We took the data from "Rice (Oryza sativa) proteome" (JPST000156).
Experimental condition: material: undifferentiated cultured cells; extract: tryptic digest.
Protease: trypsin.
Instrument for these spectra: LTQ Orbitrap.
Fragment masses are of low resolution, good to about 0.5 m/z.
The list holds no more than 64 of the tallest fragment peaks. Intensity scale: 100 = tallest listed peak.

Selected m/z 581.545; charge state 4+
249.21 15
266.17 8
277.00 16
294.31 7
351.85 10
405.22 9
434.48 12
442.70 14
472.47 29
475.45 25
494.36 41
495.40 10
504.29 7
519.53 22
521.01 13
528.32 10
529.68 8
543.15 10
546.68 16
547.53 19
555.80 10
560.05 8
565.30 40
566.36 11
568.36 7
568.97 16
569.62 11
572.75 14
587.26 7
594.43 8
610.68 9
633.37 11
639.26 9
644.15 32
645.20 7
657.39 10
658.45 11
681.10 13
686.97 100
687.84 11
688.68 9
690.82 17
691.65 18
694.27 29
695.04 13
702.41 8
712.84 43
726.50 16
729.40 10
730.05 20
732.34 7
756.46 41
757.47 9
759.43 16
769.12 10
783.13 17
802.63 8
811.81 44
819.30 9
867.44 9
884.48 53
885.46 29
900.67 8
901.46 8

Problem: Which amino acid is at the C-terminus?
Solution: R, arginine.

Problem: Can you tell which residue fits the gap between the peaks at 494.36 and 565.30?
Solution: The interval measures 70.94 and matches alanine (A), residue mass 71.04.

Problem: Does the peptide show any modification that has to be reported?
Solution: Modifications to report: none.

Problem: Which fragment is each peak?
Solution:
494.36	y4
565.30	y5 +A
702.41	y6 +H
351.85	y6++
759.43	y7 +G
472.47	y9++ +AL
529.68	y10++ +D
594.43	y11++ +E
644.15	y12++ +V
712.84	y13++ +H
769.12	y14++ +I
686.97	y19+++
266.17	b2 +HK
900.67	b8
519.53	b9++ +H
568.97	b10++ +V
633.37	b11++ +E
690.82	b12++ +D
726.50	b13++ +A
783.13	b14++ +L
811.81	b15++ +G
587.26	b16+++ +H
249.21	b2-NH3
560.05	b10-H2O++
495.40	y4 13C
566.36	y5 13C

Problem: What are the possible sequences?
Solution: HKGSFETIHVEDALGHAFATR (prob. 99%)

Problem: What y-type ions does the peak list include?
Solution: y4, y5, y6, y7, y9, y10, y11, y12, y13, y14 and y19.